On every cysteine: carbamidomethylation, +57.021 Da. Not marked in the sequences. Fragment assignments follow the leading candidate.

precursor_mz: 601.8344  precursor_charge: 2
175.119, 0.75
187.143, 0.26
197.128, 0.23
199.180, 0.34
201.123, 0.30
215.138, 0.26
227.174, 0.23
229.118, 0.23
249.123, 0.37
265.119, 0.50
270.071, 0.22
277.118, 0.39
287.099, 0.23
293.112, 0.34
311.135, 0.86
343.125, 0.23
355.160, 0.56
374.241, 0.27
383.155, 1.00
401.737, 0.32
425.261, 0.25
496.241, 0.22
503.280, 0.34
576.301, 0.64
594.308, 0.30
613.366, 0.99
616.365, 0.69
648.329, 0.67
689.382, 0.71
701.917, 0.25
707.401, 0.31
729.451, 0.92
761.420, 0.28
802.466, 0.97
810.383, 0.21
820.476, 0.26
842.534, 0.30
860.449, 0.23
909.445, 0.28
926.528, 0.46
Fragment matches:
729.451 → y6
616.365 → y5
503.280 → y4
842.534 → y7
374.241 → y3
343.125 → b4-H2O
Assignment: GSDTLLLENLK
Probability: 99%
Chemical formula: C52H91N13O19
Explained intensity: 16%
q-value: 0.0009
Residues the ladder does not order: G1-T4, N9-K11

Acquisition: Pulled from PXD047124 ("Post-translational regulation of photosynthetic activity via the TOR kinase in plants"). This sample is of Nicotiana benthamiana origin. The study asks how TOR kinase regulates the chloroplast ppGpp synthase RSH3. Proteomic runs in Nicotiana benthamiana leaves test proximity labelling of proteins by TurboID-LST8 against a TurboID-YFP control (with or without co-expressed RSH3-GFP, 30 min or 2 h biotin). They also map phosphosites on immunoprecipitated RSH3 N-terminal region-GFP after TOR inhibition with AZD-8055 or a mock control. Conditions of this sample: material: leaf; treatment: biotin labelling; time: 30 min; extract: streptavidin enrichment of biotinylated proteins. Digestion: trypsin. Setup: Q Exactive, HCD.